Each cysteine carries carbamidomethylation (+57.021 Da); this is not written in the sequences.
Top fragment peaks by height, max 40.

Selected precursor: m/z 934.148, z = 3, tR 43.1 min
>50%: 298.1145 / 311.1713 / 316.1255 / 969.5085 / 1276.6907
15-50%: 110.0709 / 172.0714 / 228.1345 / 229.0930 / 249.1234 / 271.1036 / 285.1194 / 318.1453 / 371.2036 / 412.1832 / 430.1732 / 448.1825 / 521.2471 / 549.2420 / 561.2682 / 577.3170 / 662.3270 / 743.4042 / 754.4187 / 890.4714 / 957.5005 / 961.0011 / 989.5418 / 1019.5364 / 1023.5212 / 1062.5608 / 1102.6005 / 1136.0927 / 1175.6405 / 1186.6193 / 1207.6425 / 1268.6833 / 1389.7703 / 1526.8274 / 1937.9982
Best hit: NGGSITFSVPEGQHITSVVFTGTLHSK
Estimated probability: 0.99
Not ruled out: n/a
PTMs: none | Chemical formula: C124H194N34O40 | Bonds covered: 15 of 26 | Order not fixed by the main ion series: N1-G2, S8-V9, P10-Q13, S17-V18, T21-L24, H25-K27
Fragment ions: 110.07 = imm(H), 172.07 = b2, 229.09 = b3, 249.12 = internal TF, 298.11 = b4-H2O, 316.13 = b4, 371.20 = y3, 412.18 = b5-NH3, 549.24 = internal PEGQH, 662.33 = internal PEGQHI, 743.40 = y7, 890.47 = y8, 961.00 = y18-NH3++, 969.51 = y18++, 989.54 = y9, 1062.56 = y20++, 1136.09 = y21++, 1175.64 = y11, 1186.62 = y22++, 1276.69 = y12, 1389.77 = y13, 1526.83 = y14, 1938.00 = y18

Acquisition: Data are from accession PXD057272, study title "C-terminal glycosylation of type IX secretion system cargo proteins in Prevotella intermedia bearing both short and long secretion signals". Sample origin: Prevotella intermedia ATCC 25611 = DSM 20706. Conditions of this sample: strain: ATCC 25611; medium: brain-heart infusion and tryptic soy broth with hemin, vitamin K and cysteine; time: 24 h growth. The protease here was trypsin. Acquisition was done on Orbitrap Fusion Lumos.